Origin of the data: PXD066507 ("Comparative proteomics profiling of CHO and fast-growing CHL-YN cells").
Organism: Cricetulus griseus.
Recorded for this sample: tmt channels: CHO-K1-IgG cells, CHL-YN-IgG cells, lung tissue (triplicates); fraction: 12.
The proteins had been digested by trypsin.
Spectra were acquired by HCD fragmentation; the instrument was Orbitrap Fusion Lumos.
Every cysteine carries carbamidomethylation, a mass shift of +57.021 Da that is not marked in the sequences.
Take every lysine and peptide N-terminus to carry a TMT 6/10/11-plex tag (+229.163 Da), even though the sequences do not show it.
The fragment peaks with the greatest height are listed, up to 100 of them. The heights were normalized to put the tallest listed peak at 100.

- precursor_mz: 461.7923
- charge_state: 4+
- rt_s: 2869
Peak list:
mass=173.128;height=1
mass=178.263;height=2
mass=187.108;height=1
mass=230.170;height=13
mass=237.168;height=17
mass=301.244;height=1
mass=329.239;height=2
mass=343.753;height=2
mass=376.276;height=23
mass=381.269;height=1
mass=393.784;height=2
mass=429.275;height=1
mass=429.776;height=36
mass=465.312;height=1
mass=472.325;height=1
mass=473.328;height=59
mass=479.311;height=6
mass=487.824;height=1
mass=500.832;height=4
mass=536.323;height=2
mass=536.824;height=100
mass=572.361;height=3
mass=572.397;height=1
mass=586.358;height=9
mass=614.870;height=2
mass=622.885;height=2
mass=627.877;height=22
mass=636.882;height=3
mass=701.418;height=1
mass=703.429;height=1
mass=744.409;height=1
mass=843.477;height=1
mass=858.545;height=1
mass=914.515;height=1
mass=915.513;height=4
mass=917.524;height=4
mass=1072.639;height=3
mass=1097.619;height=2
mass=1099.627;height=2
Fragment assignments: b6^2+ (536.824) | y2 (473.328) | b4^2+ (429.776) | y1 (376.276) | b8-H2O^2+ (627.877) | y2^2+ (237.168) | cleaved tag (230.170) | b7^2+ (586.358) | b5^2+ (479.311) | b8^2+ (636.882) | b6 (1072.639) | b1 (329.239) | b2^2+ (343.753) | a1 (301.244) | b4 (858.545) | y3 (572.397)
Likeliest peptide: VKGDVDVTVPK
Conf.: very high
Could also be: none in contention
Modifications: only the fixed ones
Molecular formula: C75[13C]12H149N16[15N]3O23
Calculated monoisotopic mass: 1843.1387 Da
Precursor error: +0.7 ppm
Share of listed intensity explained: 87%
Protein: Neuroblast differentiation-associated protein AHNAK isoform X20 (Ahnak, A0A9J7GVT0)
Neutral mass: 1843.140 Da
Stretches of unproven order: G3-D4